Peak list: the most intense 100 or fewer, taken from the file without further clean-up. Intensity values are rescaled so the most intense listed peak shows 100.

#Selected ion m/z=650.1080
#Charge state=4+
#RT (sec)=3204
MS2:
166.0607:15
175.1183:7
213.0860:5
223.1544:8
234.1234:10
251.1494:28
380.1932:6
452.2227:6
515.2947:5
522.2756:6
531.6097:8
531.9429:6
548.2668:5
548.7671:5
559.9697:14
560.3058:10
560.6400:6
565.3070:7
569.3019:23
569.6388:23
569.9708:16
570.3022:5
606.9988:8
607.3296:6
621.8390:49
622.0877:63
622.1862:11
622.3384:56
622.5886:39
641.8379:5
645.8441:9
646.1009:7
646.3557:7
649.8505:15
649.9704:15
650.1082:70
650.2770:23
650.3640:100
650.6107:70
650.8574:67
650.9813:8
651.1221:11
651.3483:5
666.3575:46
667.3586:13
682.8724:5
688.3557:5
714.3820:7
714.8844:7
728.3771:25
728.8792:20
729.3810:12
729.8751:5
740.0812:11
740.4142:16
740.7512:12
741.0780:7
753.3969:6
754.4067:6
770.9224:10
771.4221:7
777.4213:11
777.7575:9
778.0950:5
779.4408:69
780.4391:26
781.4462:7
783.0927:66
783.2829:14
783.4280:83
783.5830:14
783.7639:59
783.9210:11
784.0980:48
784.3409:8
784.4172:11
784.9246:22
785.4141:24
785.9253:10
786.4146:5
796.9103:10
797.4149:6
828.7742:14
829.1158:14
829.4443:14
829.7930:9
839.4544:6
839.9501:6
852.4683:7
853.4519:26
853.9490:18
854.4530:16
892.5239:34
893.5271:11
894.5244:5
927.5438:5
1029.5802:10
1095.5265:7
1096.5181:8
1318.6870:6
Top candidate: IHEYKRQLLNC(cam)LHIITLYNR
Confidence in the match: 0.99
Lower-ranked matches: none
PTMs: carbamidomethylation on C11
Molecular formula: C117H189N35O30S
Calculated mass: 2596.4060 Da
Intensity explained: 76%
Bond coverage: 11 of 19
Neutral mass: 2596.403 Da
Order not shown by the fragments: Y4-C11, Y18-N19
Interpreted peaks: 175.1183 (y1) | 223.1544 (a2) | 251.1494 (b2) | 380.1932 (b3) | 452.2227 (y3) | 515.2947 (y8(2+)) | 565.3070 (y4) | 569.3019 (b13(3+)) | 569.6388 (b13(3+) iso1) | 569.9708 (b13(3+) iso2) | 570.3022 (b13(3+) iso3) | 606.9988 (b14(3+)) | 607.3296 (b14(3+) iso1) | 621.8390 (y19(4+)) | 622.0877 (y19(4+) iso1) | 622.3384 (y19(4+) iso2) | 622.5886 (y19(4+) iso3) | 645.8441 (prec-NH3(4+)) | 646.1009 (prec-NH3(4+) iso1) | 646.3557 (prec-NH3(4+) iso2) | 650.1082 (prec(4+)) | 650.3640 (prec(4+) iso1) | 650.6107 (prec(4+) iso2) | 650.8574 (prec(4+) iso3) | 666.3575 (y5) | 667.3586 (y5 iso1) | 728.3771 (b11(2+)) | 728.8792 (b11(2+) iso1) | 729.3810 (b11(2+) iso2) | 740.0812 (y17(3+)) | 740.4142 (y17(3+) iso1) | 740.7512 (y17(3+) iso2) | 779.4408 (y6) | 780.4391 (y6 iso1) | 781.4462 (y6 iso2) | 783.0927 (y18(3+)) | 783.4280 (y18(3+) iso1) | 783.7639 (y18(3+) iso2) | 784.0980 (y18(3+) iso3) | 784.9246 (b12(2+)) | 828.7742 (y19(3+)) | 829.1158 (y19(3+) iso1) | 829.4443 (y19(3+) iso2) | 853.4519 (b13(2+)) | 853.9490 (b13(2+) iso1) | 854.4530 (b13(2+) iso2) | 892.5239 (y7) | 893.5271 (y7 iso1) | 894.5244 (y7 iso2) | 1029.5802 (y8)

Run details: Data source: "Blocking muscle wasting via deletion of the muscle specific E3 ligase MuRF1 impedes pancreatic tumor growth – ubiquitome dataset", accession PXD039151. Species: Mus musculus. Conditions of this sample: material: tibialis anterior muscle (pooled); extract: diGly (K-ε-GG) ubiquitin remnant peptide enrichment. The proteins underwent trypsin digestion. Measured on Orbitrap Fusion Lumos (HCD).